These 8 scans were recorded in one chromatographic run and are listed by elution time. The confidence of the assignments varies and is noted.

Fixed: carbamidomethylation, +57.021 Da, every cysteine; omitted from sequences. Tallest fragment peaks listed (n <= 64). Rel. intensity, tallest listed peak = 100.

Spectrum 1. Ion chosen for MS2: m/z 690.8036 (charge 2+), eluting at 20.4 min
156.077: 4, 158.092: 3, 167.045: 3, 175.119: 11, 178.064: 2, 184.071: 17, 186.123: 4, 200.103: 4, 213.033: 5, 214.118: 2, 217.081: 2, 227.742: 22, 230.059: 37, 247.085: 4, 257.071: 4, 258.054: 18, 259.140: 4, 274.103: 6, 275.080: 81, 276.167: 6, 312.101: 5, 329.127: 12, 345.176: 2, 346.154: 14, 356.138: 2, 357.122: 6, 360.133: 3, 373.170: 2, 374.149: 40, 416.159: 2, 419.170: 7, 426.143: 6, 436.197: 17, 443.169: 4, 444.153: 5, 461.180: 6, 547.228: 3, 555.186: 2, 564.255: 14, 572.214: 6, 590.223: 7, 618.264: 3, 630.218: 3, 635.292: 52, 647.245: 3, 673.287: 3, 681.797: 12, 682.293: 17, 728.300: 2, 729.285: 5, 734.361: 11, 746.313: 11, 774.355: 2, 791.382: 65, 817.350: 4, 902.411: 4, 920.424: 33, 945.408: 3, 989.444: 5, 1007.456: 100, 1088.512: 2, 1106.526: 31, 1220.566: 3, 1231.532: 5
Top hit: CNVSEGVAQCTR - 0.99
Labelled peaks:
  1007.456 y9
  275.080 b2
  791.382 y7
  635.292 y5
  374.149 b3
  920.424 y8
  1106.526 y10
  258.054 b2-NH3
  436.197 y3
  682.293 precursor-NH3++
  564.255 y4
  346.154 a3
  681.797 precursor-H2O++
  746.313 b7
  175.119 y1
  734.361 y6
  590.223 b5
  419.170 y3-NH3
  572.214 b5-H2O
  461.180 b4
  276.167 y2
  357.122 b3-NH3
  274.103 SEG internal
  989.444 y9-H2O
  444.153 b4-NH3
  729.285 b7-NH3
  817.350 b8
  259.140 y2-NH3
  186.123 NV-CO internal
  200.103 AQ internal
  902.411 y8-H2O
  257.071 b2-H2O
  247.085 a2
  443.169 b4-H2O
  630.218 b6-NH3
  1220.566 y11
  618.264 y5-NH3
  158.092 y1-NH3
  945.408 b9
  547.228 y4-NH3
  360.133 AQC internal
  647.245 b6
  728.300 b7-H2O
  217.081 SE internal
  774.355 y7-NH3
  214.118 NV internal
  356.138 b3-H2O
  1088.512 y10-H2O
  373.170 VSEG internal

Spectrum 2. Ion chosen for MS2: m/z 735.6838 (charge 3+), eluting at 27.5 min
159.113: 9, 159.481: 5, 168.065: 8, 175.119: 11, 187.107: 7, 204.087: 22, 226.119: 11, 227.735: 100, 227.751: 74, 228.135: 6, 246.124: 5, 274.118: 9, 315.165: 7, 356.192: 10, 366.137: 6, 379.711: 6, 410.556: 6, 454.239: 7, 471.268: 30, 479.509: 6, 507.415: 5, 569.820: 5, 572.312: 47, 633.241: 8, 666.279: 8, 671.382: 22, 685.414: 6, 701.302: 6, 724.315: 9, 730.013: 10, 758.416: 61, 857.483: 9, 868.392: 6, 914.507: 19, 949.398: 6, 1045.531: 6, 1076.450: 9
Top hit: LNQPDCGYGAGGTGVSVTPAQR - 0.90
Labelled peaks:
  758.416 y7
  572.312 y5
  471.268 y4
  671.382 y6
  914.507 y9
  226.119 QP internal
  175.119 y1
  356.192 b3
  730.013 precursor-NH3+++
  857.483 y8
  1076.450 b10
  159.113 VS-CO internal
  315.165 GTGV internal
  187.107 VS internal
  454.239 y4-NH3
  228.135 b2
  379.711 y7++
  868.392 y18-NH3++

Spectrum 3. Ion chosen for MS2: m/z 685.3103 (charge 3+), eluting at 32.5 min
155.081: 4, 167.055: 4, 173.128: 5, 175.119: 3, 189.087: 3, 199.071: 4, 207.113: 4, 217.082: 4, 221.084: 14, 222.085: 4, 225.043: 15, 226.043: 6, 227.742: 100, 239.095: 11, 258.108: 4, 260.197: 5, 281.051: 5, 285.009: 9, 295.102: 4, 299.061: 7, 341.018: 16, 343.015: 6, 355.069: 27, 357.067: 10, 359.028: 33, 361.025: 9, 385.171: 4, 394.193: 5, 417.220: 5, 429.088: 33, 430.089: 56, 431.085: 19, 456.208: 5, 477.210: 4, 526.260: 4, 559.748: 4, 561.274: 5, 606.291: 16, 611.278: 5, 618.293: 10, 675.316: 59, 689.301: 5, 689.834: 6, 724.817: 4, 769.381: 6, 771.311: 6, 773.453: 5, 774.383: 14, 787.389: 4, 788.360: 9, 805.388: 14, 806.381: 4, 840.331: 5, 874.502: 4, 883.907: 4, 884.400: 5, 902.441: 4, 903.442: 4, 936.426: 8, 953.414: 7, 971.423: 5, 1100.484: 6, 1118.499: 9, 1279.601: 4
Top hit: ISSAHDCISFMQAGCELK - 0.99
Labelled peaks:
  606.291 y5
  805.388 y7
  1118.499 b10
  788.360 y7-NH3
  936.426 y8
  953.414 b9-H2O
  771.311 b7
  1100.484 b10-H2O
  173.128 a2
  884.400 b8
  260.197 y2
  611.278 b6
  971.423 b9
  689.301 b12++
  394.193 y7-H2O++
  559.748 b10++
  724.817 b13++
  477.210 b9-H2O++
Looks chimeric with: QTTAAAAATFSEQVGGGSGGAGR/3 at m/z 684.66, with y1 175.119, y5 417.220, y7 561.274, y8 618.293, y9 675.316, y10 774.383, b9 787.389, y11 902.441

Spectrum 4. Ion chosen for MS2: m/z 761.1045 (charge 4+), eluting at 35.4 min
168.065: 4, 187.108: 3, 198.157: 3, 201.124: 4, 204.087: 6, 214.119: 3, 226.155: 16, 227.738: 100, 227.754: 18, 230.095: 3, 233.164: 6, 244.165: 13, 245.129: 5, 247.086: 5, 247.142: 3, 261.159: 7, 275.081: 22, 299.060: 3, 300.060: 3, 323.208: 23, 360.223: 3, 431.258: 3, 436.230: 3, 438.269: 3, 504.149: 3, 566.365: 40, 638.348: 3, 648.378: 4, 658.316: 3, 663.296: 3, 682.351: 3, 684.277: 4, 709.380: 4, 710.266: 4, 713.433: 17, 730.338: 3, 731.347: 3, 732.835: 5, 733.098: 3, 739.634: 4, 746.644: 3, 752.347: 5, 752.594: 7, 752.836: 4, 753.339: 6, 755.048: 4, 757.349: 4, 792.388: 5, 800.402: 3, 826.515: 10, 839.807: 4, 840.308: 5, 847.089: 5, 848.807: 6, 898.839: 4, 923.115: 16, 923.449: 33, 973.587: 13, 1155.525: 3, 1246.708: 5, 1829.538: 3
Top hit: NCGGDCKPCICTGSEVSSVFIFPPKPK - 0.90
Labelled peaks:
  566.365 y5
  923.449 y25+++ 13C
  323.208 PPK internal
  275.081 b2
  713.433 y6
  923.115 y25+++
  226.155 y2-H2O
  244.165 y2
  973.587 y8
  826.515 y7
  848.807 b15++
  840.308 b15-H2O++ 13C
  247.086 a2
  1246.708 y11
  839.807 b15-H2O++
  504.149 b5
Looks chimeric with: GAHGIIVVYDVTDQESYANVK/3 at m/z 760.05, with y3 360.223, y4 431.258, b5 436.230, b7 648.378

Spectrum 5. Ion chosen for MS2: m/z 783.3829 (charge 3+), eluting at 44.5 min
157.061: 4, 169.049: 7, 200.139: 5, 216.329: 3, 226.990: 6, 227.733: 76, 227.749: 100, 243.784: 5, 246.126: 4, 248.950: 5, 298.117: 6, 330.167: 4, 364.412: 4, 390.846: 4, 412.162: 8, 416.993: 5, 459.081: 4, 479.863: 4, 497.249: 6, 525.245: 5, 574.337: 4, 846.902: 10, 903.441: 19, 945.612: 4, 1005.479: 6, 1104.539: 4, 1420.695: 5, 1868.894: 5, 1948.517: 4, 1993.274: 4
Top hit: EWNILCITDVVYNHTAANSK - 0.60 / another sequence or form - 0.40
Labelled peaks:
  903.441 y16++
  846.902 y15++
  412.162 b3-H2O
  298.117 b2-H2O
  1005.479 y9
  525.245 b4-H2O
  1104.539 y10

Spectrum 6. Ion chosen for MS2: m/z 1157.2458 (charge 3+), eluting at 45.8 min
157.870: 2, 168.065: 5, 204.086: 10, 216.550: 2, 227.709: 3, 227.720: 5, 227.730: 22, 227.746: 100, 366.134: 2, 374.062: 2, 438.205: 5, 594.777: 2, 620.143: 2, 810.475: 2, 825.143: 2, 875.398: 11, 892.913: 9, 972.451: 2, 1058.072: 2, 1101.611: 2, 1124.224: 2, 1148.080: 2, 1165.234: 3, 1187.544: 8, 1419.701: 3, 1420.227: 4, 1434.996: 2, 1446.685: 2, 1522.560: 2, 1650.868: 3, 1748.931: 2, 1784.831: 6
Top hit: SVAGALSQTLAAVATSVSAPGPSSATPSQPPATCSSR - 0.60 / another sequence or form - 0.40
Labelled peaks:
  875.398 y8
  892.913 y18++
  1187.544 y11
  1784.831 y18
  438.205 y8++
  1446.685 y14

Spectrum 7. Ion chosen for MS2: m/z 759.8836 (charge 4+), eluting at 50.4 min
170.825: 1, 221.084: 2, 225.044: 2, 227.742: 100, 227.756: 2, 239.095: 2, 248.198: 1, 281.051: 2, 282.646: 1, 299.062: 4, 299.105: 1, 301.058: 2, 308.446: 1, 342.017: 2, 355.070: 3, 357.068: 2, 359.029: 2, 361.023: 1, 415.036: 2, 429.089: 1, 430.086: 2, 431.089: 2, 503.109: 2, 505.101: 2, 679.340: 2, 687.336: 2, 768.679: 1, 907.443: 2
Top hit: SPSQSSLPAVVVETFSATVNGAVEGSTTTGR - 0.60 / another sequence or form - 0.40
Labelled peaks:
  687.336 b7
  679.340 y7
  907.443 y9

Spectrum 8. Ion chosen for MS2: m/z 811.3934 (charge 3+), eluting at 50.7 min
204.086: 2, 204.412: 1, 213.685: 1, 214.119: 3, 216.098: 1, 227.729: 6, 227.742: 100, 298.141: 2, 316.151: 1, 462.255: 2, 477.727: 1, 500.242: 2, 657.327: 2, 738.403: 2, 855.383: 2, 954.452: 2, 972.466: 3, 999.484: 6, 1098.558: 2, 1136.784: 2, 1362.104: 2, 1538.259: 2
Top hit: VNAEGSVDTVFSQVCTYLDSLK - 0.90
Labelled peaks:
  999.484 y8
  214.119 b2
  972.466 b10
  1098.558 y9
  954.452 b10-H2O
  657.327 b7
  500.242 y8++
  462.255 y4
  855.383 b9-H2O
  738.403 y6

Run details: Digestion protease: trypsin. Spectra were acquired by HCD fragmentation.